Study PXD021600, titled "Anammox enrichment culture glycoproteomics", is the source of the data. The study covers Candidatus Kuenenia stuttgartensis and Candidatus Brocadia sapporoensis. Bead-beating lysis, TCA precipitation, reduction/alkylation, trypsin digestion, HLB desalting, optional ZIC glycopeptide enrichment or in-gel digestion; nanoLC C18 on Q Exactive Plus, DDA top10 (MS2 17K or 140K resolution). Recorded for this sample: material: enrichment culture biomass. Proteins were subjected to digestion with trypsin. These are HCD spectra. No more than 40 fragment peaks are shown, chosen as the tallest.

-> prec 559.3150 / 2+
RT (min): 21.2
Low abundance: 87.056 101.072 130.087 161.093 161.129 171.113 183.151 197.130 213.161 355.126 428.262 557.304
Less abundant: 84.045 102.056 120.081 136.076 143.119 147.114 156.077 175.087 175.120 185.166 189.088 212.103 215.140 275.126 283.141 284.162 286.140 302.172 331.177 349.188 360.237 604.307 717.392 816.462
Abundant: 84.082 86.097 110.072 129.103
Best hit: TSLVIEDGRK 99%
PTMs: none | Mass error: +1.4 ppm | Explained intensity: 55% | Bond coverage: 6 of 9 | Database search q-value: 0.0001 | Protein match: Polyamine aminopropyltransferase (speE, Q1PW20) | Protein positions: 136-145 | Observed mass: 1116.615 Da
Fragment assignments: 147.114 y1, 360.237 y3, 604.307 y5, 717.392 y6, 816.462 y7, 189.088 b2, 302.172 b3, 129.103 y1-H2O, 130.087 y1-NH3, 284.162 b3-H2O, 161.093 a2, 84.045 imm(E-H2O), 84.082 imm(K-NH3), 86.097 imm(L/I), 102.056 imm(E)